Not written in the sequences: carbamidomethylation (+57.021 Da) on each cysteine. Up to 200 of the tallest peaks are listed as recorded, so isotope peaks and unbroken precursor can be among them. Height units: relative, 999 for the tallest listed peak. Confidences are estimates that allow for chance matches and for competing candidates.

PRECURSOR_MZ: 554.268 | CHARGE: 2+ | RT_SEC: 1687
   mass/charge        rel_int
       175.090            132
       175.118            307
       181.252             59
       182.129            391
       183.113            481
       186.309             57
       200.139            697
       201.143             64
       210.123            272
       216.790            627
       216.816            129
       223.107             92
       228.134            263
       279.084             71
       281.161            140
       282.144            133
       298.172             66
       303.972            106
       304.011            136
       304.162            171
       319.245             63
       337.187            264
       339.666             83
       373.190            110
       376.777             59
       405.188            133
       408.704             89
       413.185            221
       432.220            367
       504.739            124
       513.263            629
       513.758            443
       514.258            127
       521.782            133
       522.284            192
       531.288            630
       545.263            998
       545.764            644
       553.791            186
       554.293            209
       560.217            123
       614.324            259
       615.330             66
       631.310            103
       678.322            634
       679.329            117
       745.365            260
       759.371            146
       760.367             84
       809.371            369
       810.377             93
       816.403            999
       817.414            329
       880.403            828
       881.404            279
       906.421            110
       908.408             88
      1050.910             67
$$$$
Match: QVAMM[Oxidation]VQER (confident, 99%)
PTMs: oxidation on M5
Chemical formula: C44H78N14O15S2
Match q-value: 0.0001
From protein: Alpha-aminoadipic semialdehyde dehydrogenase isoform X1 (aldh7a1, A0AC58GIV1)
Position in protein: 32-40
Protein's organism: Danio rerio
Measured neutral mass: 1106.521 Da
Residues the ladder does not order: Q1-V2
Matched peaks:
ion	m/z
y1	175.118
y2	304.162
y3	432.220
y4	531.288
y5	678.322
y5 2+	339.666
y6	809.371
y6 2+	405.188
y7	880.403
b2	228.134
y5-CH4SO	614.324
y6-CH4SO	745.365
y7-CH4SO	816.403
b2-H2O	210.123
b3-H2O	281.161
b3-NH3	282.144
b4-NH3	413.185
b5-NH3	560.217
a2	200.139
precursor-H2O 2+	545.263
MM[Oxidation] internal	279.084
a2 13C	201.143
precursor-H2O 2+ 13C	545.764
y5-CH4SO 13C	615.330
y5 13C	679.329
y6 13C	810.377
y7 13C	881.404

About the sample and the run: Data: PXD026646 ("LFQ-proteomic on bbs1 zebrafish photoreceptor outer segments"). The specimen is from Danio rerio. Cleaved with trypsin. The instrument was Q Exactive HF, and the fragmentation method was HCD.